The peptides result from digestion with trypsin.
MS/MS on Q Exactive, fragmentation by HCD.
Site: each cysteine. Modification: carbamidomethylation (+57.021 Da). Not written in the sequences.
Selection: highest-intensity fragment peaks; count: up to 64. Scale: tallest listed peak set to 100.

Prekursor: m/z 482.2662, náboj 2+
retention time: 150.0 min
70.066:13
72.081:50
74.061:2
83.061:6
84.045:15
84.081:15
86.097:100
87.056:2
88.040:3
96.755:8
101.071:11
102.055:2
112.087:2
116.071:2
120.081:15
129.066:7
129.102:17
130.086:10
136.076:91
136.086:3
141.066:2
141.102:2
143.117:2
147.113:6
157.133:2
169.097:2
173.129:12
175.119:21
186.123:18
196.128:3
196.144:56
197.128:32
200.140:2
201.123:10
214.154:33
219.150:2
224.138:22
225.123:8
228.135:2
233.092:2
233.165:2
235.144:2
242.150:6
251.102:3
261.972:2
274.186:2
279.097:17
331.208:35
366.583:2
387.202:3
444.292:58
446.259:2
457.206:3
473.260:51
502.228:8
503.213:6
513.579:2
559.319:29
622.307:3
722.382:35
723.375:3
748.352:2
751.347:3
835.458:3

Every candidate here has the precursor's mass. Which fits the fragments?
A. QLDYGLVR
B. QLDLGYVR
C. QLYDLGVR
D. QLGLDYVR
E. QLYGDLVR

C
Compare the matched b and y ions: 6 for A, 5 for B, 8 for C, 5 for D and 6 for E.

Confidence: 0.99
Peak assignments: Imm-L/I at 86.097, Imm-Y at 136.076, y4 at 444.292, parent-H2O(2+) at 473.260, Imm-V at 72.081, y6 at 722.382, y3 at 331.208, a2 at 214.154, y5 at 559.319, b2-H2O at 224.138, y1 at 175.119, internal-YD at 279.097, Imm-Q-NH3 at 84.045, a1 at 101.071, b4-H2O at 502.228, b2-NH3 at 225.123, b2 at 242.150, b4-NH3 at 503.213, Imm-D at 88.040, y7 at 835.458, internal-YD-CO at 251.102, b3-H2O at 387.202, y2 at 274.186, Imm-R-NH3 at 112.087